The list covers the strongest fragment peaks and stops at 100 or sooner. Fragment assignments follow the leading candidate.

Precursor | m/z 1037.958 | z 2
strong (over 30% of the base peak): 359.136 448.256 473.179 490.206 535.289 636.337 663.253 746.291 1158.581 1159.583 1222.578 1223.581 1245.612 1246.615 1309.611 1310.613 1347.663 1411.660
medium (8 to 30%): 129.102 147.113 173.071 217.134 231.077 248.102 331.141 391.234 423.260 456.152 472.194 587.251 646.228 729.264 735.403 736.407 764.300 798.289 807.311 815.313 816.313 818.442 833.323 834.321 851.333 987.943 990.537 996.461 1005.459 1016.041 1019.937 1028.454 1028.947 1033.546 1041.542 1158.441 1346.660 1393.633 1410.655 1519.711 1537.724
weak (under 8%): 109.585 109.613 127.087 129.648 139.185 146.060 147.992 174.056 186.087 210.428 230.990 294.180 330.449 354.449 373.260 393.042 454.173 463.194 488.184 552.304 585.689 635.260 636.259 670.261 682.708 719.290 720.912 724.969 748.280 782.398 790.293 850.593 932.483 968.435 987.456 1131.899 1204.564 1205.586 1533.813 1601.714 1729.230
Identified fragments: 129.102 (y1-H2O) | 147.113 (y1) | 294.180 (y2) | 331.141 (b3-H2O) | 391.234 (y3) | 448.256 (y4) | 463.194 (b4) | 488.184 (internal PENM(+15.99)) | 535.289 (y5) | 587.251 (internal PENM(+15.99)V) | 636.337 (y6) | 735.403 (y7) | 818.442 (y8-CH4SO) | 932.483 (y9-CH4SO) | 1158.581 (y11-CH4SO) | 1159.583 (y11-CH4SO isotope) | 1204.564 (y11-H2O) | 1205.586 (y11-H2O isotope) | 1222.578 (y11) | 1223.581 (y11 isotope) | 1245.612 (y12-CH4SO) | 1309.611 (y12) | 1310.613 (y12 isotope) | 1346.660 (y13-CH4SO) | 1393.633 (y13-NH3) | 1410.655 (y13)
Leading candidate: YGQNW(+15.99)TSPENM(+15.99)VTSGPFK
Estimated probability: 99%
Modified residues: oxidation on W5 and oxidation on M11 | Elemental formula: C91H131N23O31S | Calculated mass: 2073.9102 Da | Bonds covered: 11 of 17 | Measured neutral mass: 2073.901 Da

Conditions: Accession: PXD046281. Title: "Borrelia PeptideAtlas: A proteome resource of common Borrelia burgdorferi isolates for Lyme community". Source species: Borreliella burgdorferi. Conditions of this sample: run type: fraction series; strain: B31-5A4; extract: total proteome, high pH reversed-phase fractionation; fraction: fraction 3.